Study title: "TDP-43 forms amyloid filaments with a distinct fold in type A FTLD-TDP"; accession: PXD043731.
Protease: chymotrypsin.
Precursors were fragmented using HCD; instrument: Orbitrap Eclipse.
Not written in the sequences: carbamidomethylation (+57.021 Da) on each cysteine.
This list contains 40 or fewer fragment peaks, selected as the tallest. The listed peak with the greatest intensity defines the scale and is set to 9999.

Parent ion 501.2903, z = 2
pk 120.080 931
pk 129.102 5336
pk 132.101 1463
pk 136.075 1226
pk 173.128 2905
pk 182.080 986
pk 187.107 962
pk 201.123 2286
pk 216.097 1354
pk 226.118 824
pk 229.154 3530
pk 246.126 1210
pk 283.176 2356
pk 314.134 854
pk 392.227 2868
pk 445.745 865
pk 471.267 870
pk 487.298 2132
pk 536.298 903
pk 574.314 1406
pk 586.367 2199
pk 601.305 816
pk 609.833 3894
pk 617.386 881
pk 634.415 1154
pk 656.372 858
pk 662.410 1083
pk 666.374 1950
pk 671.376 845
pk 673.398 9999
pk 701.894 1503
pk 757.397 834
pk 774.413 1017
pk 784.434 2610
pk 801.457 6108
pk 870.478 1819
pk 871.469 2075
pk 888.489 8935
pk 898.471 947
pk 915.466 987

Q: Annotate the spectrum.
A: 132.101 -> y1 +L | 487.298 -> y4 +RQA | 586.367 -> y5 +V | 673.398 -> y6 +S | 801.457 -> y7 +Q | 888.489 -> y8 +S | 201.123 -> b2 +LS | 671.376 -> b6 | 870.478 -> b8 +QA | 656.372 -> y6-17 | 784.434 -> y7-17 | 392.227 -> y7-18^2 | 871.469 -> y8-17 | 173.128 -> a2 | 187.107 -> internal SV | 216.097 -> internal SQ | 471.267 -> internal QSVR

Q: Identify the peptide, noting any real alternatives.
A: LSQSVRQAL - 99%

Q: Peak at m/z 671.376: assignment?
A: m/z 671.376 is assigned as b6, that is, the first 6 residues (LSQSVR), charge 1+.